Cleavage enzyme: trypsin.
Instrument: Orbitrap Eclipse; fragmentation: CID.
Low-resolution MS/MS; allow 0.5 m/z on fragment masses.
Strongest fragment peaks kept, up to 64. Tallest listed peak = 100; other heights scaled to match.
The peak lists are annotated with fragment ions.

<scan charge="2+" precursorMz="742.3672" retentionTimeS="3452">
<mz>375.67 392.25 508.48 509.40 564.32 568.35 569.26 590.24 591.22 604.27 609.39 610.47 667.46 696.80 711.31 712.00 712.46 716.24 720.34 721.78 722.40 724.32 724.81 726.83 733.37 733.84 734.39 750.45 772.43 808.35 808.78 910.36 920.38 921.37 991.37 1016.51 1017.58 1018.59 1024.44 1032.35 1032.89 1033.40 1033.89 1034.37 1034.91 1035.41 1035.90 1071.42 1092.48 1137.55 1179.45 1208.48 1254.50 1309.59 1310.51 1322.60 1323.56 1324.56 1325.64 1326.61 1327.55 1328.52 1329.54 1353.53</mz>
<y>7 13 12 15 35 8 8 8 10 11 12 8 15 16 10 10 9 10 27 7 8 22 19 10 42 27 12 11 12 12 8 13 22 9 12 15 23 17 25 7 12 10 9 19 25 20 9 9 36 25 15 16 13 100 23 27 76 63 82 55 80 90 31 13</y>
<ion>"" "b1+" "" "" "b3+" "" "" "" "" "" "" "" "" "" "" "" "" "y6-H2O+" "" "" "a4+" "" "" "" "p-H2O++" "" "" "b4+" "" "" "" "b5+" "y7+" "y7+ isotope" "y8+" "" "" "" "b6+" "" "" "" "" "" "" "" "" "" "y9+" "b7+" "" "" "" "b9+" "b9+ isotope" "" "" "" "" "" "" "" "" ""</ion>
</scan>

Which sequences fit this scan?
[TMTpro]-STAWC[Carbamidomethyl]NIGDR - almost certain

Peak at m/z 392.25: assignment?
The peak at m/z 392.25 is assigned to b1+, which represents the first residue (S), charge 1+.